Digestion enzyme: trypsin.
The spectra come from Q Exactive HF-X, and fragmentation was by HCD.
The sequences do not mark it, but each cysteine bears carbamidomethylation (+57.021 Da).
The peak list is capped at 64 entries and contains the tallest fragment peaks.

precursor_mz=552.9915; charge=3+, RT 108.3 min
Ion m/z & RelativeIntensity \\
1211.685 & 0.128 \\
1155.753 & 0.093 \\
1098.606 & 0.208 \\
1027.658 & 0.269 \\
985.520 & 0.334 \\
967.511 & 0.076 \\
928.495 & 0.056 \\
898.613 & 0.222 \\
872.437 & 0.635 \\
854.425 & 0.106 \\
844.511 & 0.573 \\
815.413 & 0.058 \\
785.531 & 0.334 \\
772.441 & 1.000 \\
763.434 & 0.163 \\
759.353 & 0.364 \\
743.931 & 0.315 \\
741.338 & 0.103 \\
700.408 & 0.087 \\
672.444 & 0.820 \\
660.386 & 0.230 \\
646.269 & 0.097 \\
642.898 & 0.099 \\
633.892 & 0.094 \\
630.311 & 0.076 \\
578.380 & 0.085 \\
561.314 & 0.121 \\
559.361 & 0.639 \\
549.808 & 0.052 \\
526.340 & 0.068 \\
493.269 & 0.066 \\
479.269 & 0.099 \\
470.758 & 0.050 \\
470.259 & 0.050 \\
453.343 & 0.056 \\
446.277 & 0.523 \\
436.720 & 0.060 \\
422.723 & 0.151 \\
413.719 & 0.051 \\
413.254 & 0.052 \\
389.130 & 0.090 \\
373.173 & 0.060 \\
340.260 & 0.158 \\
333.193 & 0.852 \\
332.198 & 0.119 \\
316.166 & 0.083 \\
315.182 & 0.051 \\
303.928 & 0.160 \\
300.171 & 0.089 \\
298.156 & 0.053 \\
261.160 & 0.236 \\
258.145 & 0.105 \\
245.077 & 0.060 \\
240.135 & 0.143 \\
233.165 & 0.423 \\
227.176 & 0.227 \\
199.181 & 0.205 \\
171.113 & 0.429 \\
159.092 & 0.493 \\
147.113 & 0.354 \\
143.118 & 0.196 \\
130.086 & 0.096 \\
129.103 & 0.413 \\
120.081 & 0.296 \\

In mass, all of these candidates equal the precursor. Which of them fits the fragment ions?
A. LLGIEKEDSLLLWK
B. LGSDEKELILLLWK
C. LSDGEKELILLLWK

B fits best. b and y ion matches: 12 for A, 26 for B and 22 for C.

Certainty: confident
Peak labels: 129.103 is y1-H2O+, 130.086 is y1-NH3+, 143.118 is a2+, 147.113 is y1+, 159.092 is imm(W), 171.113 is b2+, 199.181 is LI-CO internal, 227.176 is LI internal, 240.135 is b3-H2O+, 245.077 is DE internal, 258.145 is b3+, 300.171 is LW internal, 315.182 is y2-H2O+, 316.166 is y2-NH3+, 333.193 is y2+, 340.260 is LIL internal, 373.173 is b4+, 389.130 is GSDE internal, 413.254 is LLW internal, 436.720 is b8++, 446.277 is y3+, 453.343 is LILL internal, 493.269 is b9++, 526.340 is LLLW internal, 549.808 is b10++, 559.361 is y4+, 578.380 is y9++, 630.311 is b6+, 633.892 is y10-H2O++, 642.898 is y10++, 672.444 is y5+, 700.408 is y11++, 741.338 is b7-H2O+, 743.931 is y12++, 759.353 is b7+, 763.434 is y13-H2O++, 772.441 is y13++, 785.531 is y6+, 854.425 is b8-H2O+, 872.437 is b8+, 898.613 is y7+, 967.511 is b9-H2O+, 985.520 is b9+, 1027.658 is y8+, 1098.606 is b10+, 1155.753 is y9+, 1211.685 is b11+